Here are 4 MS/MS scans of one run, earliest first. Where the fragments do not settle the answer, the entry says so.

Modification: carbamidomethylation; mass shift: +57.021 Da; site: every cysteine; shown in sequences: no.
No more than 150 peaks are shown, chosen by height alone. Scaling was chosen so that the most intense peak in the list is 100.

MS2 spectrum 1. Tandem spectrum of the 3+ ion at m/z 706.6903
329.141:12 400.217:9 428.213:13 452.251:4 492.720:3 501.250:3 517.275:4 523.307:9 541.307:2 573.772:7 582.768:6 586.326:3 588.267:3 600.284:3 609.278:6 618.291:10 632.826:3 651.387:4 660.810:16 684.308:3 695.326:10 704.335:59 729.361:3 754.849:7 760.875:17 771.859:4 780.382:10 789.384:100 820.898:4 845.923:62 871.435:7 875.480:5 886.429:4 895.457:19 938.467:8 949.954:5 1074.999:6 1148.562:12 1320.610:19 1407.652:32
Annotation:
452.251 y4
651.387 y6
875.480 y8
517.275 y10++
1148.562 y11
1320.610 y13
660.810 y13++
1407.652 y14
704.335 y14++
760.875 y15++
789.384 y16++
845.923 y17++
895.457 y18++
329.141 b4
428.213 b5
541.307 b6
695.326 y14-H2O++
780.382 y16-H2O++
400.217 a5
Rank 1: AGAEVIGISGDDSASHKAFASK
Confidence: secure, 99%
Could also be: n/a

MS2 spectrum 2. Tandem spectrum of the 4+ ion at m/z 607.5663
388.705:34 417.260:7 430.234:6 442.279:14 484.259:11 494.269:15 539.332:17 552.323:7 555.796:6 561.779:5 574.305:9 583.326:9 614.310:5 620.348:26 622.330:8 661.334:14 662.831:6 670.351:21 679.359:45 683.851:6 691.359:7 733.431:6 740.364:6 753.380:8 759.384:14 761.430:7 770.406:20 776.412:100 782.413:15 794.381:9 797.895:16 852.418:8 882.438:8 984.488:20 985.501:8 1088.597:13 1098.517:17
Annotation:
494.269 y4
622.330 y5
679.359 y6
776.412 y7
388.705 y7++
552.323 b4
670.351 b11++
759.384 y7-NH3
430.234 y8-H2O++
661.334 b11-H2O++
Rank 1: IKFYKLNTDESPNTPGQYGVR
Confidence: probable, 90%
Could also be: n/a

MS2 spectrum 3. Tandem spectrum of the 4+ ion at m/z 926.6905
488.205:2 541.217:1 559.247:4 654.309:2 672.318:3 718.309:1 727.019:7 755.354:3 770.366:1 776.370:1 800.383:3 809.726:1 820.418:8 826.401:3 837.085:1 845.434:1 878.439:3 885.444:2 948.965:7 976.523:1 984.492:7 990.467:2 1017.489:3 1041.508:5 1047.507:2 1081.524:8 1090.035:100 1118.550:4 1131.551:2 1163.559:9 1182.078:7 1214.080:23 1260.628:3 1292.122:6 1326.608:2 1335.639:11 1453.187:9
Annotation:
755.354 y7
826.401 y8
820.418 y14++
948.965 y16++
984.492 y17++
1041.508 y18++
1090.035 y19++
727.019 y19+++
1163.559 y20++
1214.080 y21++
809.726 y21+++
1292.122 y23++
1335.639 y24++
488.205 b5
559.247 b6
672.318 b7
800.383 b8
1081.524 y19-NH3++
1131.551 y20-CH4SO++
1182.078 y21-CH4SO++
1326.608 y24-H2O++
541.217 b6-H2O
654.309 b7-H2O
Rank 1: SAAEEALQSFSGVTM(ox)PNAEQPFRLNWASFSTGEK
Confidence: probable, 90%
Could also be: n/a

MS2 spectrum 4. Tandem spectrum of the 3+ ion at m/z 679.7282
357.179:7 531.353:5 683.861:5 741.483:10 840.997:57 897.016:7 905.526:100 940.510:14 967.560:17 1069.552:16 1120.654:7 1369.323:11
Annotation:
531.353 y5
741.483 y7
840.997 y15++
905.526 y16++
357.179 b3
897.016 y16-NH3++
Rank 1: NLEAEILRDIEPISLLAK
Confidence: uncertain, 60%
Could also be: n/a

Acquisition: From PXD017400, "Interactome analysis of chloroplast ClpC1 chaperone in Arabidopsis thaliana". The material is from Arabidopsis thaliana. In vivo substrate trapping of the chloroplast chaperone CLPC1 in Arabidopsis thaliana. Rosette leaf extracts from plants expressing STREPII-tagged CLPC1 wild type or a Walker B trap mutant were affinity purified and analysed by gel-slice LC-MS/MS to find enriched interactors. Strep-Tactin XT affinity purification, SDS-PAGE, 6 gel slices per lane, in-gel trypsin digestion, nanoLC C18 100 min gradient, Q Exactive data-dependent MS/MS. Enzyme: trypsin. The spectra were recorded on Q Exactive.